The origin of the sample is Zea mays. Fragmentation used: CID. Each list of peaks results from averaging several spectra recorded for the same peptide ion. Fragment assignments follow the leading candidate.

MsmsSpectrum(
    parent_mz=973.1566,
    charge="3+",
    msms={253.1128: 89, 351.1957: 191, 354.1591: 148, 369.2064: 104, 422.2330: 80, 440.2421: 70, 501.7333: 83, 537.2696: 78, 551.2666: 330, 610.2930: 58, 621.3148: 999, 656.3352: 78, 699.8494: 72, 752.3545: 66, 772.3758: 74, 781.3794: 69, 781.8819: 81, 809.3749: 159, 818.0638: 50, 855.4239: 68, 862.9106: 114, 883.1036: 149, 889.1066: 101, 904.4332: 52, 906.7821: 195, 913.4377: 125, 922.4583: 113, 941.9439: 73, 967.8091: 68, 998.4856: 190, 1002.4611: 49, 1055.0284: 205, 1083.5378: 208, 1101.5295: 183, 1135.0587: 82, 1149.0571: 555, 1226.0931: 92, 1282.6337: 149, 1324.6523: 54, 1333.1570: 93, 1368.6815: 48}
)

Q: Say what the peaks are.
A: 253.1128 y2 +AY; 354.1591 y3 +T; 621.3148 y6 +PGL; 752.3545 y7 +M; 809.3749 y8 +G; 922.4583 y9 +L; 1002.4611 b11; 501.7333 b11++; 1101.5295 b12 +V; 551.2666 b12++; 656.3352 b14++ +PL; 699.8494 b15++ +S; 781.3794 b16++ +Y; 862.9106 b17++ +Y; 913.4377 b18++ +T; 941.9439 b19++ +G; 998.4856 b20++ +I; 1055.0284 b21++ +L; 1083.5378 b22++ +G; 1149.0571 b23++ +M; 1226.0931 b25++ +PG; 1282.6337 b26++ +L; 1333.1570 b27++ +T; 1368.6815 b28++ +A; 772.3758 b16-H2O++; 369.2064 PGLT internal; 440.2421 PGLTA internal; 781.8819 b16++ 13C

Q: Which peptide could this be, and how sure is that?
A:
  ISHHGVGEGAGVPLSYYTGILGMPGLTAY | secure

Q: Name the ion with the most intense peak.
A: The annotation at m/z 621.3148 is y6, which stands for the last 6 residues (PGLTAY), charge 1+.